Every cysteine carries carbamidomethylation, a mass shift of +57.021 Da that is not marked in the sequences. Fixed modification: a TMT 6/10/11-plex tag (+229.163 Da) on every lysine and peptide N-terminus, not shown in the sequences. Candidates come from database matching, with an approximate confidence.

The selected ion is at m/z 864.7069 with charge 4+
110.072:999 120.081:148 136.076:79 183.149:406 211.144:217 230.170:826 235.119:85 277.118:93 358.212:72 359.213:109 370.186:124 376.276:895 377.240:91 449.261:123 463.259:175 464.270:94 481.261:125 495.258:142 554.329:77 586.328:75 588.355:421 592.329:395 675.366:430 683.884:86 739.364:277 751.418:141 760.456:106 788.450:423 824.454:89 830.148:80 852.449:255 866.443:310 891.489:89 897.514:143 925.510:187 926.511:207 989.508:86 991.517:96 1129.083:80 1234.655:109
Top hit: FSQM(+15.99)LHPIFEEASDVIKEEYPDK
Est. probability: 99%
Mods: oxidation on M4 | Chemical formula: C149[13C]12H246N31[15N]3O47S | Monoisotopic mass: 3454.7939 Da | Precursor error: +1.3 ppm | Share of listed intensity explained: 81% | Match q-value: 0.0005 | Source protein: Endoplasmic reticulum resident protein 44 (Erp44, Q9D1Q6) | Position in protein: 60-82 | Residues whose order the peaks leave open: P7-I8, F9-E11, A12-I16, K17-E19, P21-D22
Annotation:
y1	376.28
y3	588.36
y4	751.42
y7^2	683.88
y12^2	926.51
y15^2	1129.08
b1	377.24
b2	464.27
b3	592.33
b4	739.36
b5	852.45
b6	989.51
b6^2	495.26
y7-17^2	675.37
b5-64	788.45
b6-64	925.51
a5	824.45
internal PI-28	183.15
internal PI	211.14
internal HP	235.12
internal FE	277.12
internal PIF	358.21
imm. H	110.07
imm. F	120.08
imm. Y	136.08
tag ion	230.17

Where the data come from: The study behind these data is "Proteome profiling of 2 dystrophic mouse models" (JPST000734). This sample is of Mus musculus origin. Sample conditions: strain: C57BL/6 background; material: tibialis anterior muscle; health: mixed: healthy and Duchenne muscular dystrophy models; multiplexed genotypes: wild type, mdx, mdx52 (3 mice each); fraction: IEF fraction 47. The proteins underwent trypsin digestion. How were the spectra acquired? On Q Exactive, using HCD.